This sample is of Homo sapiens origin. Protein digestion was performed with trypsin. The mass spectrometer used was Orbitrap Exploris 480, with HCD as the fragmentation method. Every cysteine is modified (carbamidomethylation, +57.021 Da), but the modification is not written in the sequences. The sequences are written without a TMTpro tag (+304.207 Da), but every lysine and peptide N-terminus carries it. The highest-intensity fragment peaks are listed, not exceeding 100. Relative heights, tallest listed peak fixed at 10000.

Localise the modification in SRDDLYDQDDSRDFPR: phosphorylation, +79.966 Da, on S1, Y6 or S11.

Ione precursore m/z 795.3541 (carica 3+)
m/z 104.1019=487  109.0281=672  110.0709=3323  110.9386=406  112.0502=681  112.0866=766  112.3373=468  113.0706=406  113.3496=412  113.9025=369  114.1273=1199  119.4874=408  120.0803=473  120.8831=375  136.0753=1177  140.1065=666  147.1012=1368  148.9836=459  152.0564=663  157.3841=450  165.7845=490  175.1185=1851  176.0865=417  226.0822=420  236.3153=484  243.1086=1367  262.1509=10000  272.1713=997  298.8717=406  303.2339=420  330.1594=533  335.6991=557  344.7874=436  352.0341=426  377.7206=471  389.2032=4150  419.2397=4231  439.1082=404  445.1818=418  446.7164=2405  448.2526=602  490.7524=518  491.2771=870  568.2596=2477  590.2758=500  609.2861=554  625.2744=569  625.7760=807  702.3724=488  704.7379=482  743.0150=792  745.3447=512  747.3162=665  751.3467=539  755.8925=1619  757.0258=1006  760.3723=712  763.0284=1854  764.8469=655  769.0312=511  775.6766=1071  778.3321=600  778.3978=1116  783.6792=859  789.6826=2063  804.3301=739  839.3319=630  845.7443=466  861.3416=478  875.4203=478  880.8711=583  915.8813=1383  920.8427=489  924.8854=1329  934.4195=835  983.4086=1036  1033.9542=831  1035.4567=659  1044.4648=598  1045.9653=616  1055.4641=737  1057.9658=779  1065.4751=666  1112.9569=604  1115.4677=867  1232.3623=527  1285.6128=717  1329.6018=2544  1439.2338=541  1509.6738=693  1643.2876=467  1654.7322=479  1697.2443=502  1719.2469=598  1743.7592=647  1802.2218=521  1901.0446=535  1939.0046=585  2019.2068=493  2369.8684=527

Y6 carries the modification: SRDDLY(+79.97)DQDDSRDFPR. The fragment evidence, b4 at 778.3978 and y13(2+) at 861.3416, agrees with Y6 but not with S1. Y6, not S11, is consistent with y6(2+) at 389.2032, y7(2+) at 446.7164 and y9(2+) at 568.2596.

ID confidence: confident
What each peak is: 112.0866 R-NH3 immonium | 120.0803 F immonium | 136.0753 Y immonium | 175.1185 y1 | 272.1713 y2 | 389.2032 y6(2+) | 419.2397 y3 | 446.7164 y7(2+) | 568.2596 y9(2+) | 625.2744 b7(2+) | 625.7760 y10(2+) | 760.3723 y6-NH3 | 778.3978 b4 | 789.6826 precursor-NH3(3+) | 804.3301 b10(2+) | 839.3319 b11-NH3(2+) | 861.3416 y13(2+) | 983.4086 b13(2+)